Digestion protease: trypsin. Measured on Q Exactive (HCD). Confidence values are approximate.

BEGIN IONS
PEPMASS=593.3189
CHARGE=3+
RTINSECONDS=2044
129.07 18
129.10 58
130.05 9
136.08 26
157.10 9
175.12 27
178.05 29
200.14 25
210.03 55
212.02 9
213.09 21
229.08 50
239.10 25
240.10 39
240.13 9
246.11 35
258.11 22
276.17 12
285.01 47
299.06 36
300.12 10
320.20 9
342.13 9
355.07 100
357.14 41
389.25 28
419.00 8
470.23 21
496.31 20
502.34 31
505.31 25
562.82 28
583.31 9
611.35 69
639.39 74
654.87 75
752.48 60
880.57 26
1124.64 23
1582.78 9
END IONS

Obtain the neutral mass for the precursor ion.
Subtract 1.00728 from the m/z and multiply the result by 3: 1776.935 Da.

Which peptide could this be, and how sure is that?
{"(+42.01)-GEQLSPDEKLHLITR": "very high"}

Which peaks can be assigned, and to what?
mz,ion
175.12,y1
276.17,y2
389.25,y3
502.34,y4
639.39,y5
320.20,y5^2
752.48,y6
880.57,y7
505.31,y8^2
1124.64,y9
562.82,y9^2
611.35,y10^2
654.87,y11^2
229.08,b2
357.14,b3
470.23,b4
496.31,y8-18^2
213.09,PD internal
240.10,EQ-18 internal
258.11,EQ internal
300.12,SPD internal
342.13,PDE internal
583.31,PDEKL internal